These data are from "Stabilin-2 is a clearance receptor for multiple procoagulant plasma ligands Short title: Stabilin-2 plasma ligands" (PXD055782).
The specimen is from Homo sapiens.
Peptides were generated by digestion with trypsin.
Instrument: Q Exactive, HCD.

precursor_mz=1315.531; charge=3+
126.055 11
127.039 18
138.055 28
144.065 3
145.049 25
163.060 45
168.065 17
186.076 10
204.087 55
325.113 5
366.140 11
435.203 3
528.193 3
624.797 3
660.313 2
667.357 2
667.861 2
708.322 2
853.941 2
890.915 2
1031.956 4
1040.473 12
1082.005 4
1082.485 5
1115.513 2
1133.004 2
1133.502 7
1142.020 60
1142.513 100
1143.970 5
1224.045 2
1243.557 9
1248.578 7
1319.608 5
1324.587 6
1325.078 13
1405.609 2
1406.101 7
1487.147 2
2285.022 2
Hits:
1) NAN[Glycan:HexNAc2Hex9]C[Carbamidomethyl]TTVAPGRTEC[Carbamidomethyl]IC[Carbamidomethyl]QK | 0.90
PTMs: an N-glycan of composition HexNAc2Hex9 on N3, carbamidomethylation on C4, carbamidomethylation on C14 and carbamidomethylation on C16
Molecular formula: C151H254N30O85S3
Calculated mass: 3943.5637 Da
Intensity explained: 73%
Cleavages seen: 5 of 17
Protein match: Stabilin-2 (STAB2, Q8WWQ8)
Position in protein: 335-352
Measured neutral mass: 3943.571 Da
Order not shown by the fragments: N1-N3, C4-V7, P9-E13, C14-I15, C16-K18
Marked peaks:
435.203: y3
708.322: y5
1248.578: y10
624.797: y10++
1319.608: y11
660.313: y11++
890.915: y15++
1133.502: y9-H2O
138.055: HexNAc fragment oxonium
144.065: HexNAc fragment oxonium
168.065: HexNAc-2H2O oxonium
186.076: HexNAc-H2O oxonium
204.087: HexNAc oxonium
366.140: HexHexNAc oxonium
528.193: Hex2HexNAc oxonium
1040.473: Y0++
1142.020: Y1++
1243.557: Y2++
1324.587: Y3++
1405.609: Y4++
1142.513: Y1++ iso1
1325.078: Y3++ iso1
1406.101: Y4++ iso1